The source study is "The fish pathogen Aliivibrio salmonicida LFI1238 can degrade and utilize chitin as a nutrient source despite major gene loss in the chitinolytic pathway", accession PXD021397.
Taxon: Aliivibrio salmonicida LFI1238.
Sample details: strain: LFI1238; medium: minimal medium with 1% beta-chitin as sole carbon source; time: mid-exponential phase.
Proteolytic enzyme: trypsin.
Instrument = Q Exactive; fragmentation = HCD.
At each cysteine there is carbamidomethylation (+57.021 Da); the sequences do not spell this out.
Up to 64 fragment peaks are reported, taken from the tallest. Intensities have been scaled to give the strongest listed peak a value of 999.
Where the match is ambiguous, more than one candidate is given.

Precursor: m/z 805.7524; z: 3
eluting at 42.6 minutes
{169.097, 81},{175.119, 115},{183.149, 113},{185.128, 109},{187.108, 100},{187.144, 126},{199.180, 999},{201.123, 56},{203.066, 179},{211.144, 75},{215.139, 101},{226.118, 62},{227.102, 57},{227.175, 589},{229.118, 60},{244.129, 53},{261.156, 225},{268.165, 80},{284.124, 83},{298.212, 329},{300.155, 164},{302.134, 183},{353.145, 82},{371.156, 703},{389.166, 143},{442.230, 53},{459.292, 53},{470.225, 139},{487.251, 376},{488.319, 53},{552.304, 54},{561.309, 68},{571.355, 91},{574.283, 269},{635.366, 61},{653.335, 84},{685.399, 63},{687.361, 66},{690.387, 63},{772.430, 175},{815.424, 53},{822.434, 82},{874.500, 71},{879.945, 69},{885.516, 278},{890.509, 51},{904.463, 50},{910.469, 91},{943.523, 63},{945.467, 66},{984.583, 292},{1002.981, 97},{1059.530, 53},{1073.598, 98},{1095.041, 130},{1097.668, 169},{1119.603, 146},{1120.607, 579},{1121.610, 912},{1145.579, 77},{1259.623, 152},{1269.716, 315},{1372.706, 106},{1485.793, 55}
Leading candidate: LIALDMDGTLLNSDKQISPENK (0.99)
Chemical formula: C103H175N27O37S
Theoretical neutral mass: 2414.2363 Da
Share of listed intensity explained: 40%
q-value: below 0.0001
From protein: Phosphatase (yidA, B6EQW3)
Taxon: Aliivibrio salmonicida
Observed mass: 2414.235 Da
Order taken from the database: G8-T9, S13-D14, P19-E20, N21-K22
Annotation:
{169.097, 81} (none),{175.119, 115} (none),{183.149, 113} (none),{185.128, 109} (none),{187.108, 100} (none),{187.144, 126} (none),{199.180, 999} (a2),{201.123, 56} (none),{203.066, 179} (none),{211.144, 75} (none),{215.139, 101} (none),{226.118, 62} (none),{227.102, 57} (none),{227.175, 589} (b2),{229.118, 60} (none),{244.129, 53} (y4++),{261.156, 225} (y2),{268.165, 80} (none),{284.124, 83} (none),{298.212, 329} (b3),{300.155, 164} (internal-ALD),{302.134, 183} (none),{353.145, 82} (none),{371.156, 703} (none),{389.166, 143} (none),{442.230, 53} (none),{459.292, 53} (none),{470.225, 139} (y4-NH3),{487.251, 376} (y4),{488.319, 53} (none),{552.304, 54} (none),{561.309, 68} (none),{571.355, 91} (none),{574.283, 269} (y5),{635.366, 61} (none),{653.335, 84} (none),{685.399, 63} (none),{687.361, 66} (y6),{690.387, 63} (none),{772.430, 175} (none),{815.424, 53} (y7),{822.434, 82} (y15++),{874.500, 71} (none),{879.945, 69} (y16++),{885.516, 278} (none),{890.509, 51} (none),{904.463, 50} (none),{910.469, 91} (none),{943.523, 63} (y8),{945.467, 66} (y17++),{984.583, 292} (none),{1002.981, 97} (y18++),{1059.530, 53} (y19++),{1073.598, 98} (none),{1095.041, 130} (y20++),{1097.668, 169} (none),{1119.603, 146} (none),{1120.607, 579} (none),{1121.610, 912} (none),{1145.579, 77} (y10),{1259.623, 152} (y11),{1269.716, 315} (none),{1372.706, 106} (y12),{1485.793, 55} (y13)